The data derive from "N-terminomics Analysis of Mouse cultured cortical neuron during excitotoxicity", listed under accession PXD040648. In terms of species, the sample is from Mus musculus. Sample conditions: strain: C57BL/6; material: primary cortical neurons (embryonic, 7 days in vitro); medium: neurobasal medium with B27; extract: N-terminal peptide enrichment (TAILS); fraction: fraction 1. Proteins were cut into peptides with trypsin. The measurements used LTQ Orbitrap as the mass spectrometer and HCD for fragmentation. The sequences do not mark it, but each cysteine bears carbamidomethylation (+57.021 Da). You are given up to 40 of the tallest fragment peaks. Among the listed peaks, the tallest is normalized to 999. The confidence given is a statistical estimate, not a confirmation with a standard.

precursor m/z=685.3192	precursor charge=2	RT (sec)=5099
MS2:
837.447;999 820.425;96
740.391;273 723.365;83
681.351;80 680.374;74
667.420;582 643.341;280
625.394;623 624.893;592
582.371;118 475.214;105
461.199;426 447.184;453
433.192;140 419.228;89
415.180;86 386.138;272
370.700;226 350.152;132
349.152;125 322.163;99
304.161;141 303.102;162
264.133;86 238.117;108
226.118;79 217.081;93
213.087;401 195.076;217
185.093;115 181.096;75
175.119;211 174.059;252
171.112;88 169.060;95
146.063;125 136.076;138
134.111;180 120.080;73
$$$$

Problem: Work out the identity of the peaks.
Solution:
146.063 → a1
174.059 → b1
175.119 → y1
303.102 → b2
304.161 → y2
370.700 → y6(2+)
386.138 → b3-H2O
419.228 → y7(2+)
643.341 → y5
723.365 → y6-NH3
740.391 → y6
820.425 → y7-NH3
837.447 → y7

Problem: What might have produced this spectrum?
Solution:
  [Acetyl]-METEPPPLEER (99%)